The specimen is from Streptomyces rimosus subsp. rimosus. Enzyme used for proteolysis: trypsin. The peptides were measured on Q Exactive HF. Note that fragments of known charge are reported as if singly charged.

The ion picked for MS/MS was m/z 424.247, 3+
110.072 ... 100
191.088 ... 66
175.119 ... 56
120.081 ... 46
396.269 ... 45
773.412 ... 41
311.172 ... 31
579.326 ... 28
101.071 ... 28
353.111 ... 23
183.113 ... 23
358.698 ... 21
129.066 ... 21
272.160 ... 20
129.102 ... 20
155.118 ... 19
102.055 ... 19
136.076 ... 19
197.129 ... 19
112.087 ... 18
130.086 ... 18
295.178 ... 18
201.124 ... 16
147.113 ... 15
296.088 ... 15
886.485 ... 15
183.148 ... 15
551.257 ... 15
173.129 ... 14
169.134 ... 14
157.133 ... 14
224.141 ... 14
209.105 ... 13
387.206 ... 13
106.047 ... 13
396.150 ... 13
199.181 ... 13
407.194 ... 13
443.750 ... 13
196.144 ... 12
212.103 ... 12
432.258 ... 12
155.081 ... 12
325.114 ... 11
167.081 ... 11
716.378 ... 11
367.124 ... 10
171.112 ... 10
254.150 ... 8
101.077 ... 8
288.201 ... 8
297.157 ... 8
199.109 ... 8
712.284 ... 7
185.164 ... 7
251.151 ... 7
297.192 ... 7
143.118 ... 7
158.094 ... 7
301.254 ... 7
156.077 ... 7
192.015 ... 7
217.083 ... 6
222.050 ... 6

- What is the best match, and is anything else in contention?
  LSALIGHFGSLR - 0.99

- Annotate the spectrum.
  110.072 H immonium; 175.119 y1+; 120.081 F immonium; 773.412 y7+; 579.326 y5+; 183.113 b2-H2O+; 358.698 y6++; 272.160 b3+; 112.087 R-NH3 immonium; 201.124 b2+; 886.485 y8+; 173.129 a2+; 387.206 y7++; 443.750 y8++; 432.258 y4+; 716.378 y6+; 254.150 b3-H2O+; 288.201 y2+; 158.094 y1-NH3+

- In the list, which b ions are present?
  b2 and b3.

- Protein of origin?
  site-specific DNA-methyltransferase (adenine-specific) (SRIMR7_20875, A0ABY3Z3A6), residues 152 to 163.

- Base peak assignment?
  m/z 110.072 corresponds to H immonium, i.e. the immonium ion of histidine.

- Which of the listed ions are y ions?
  y1, y2, y4, y5, y6, y7 and y8.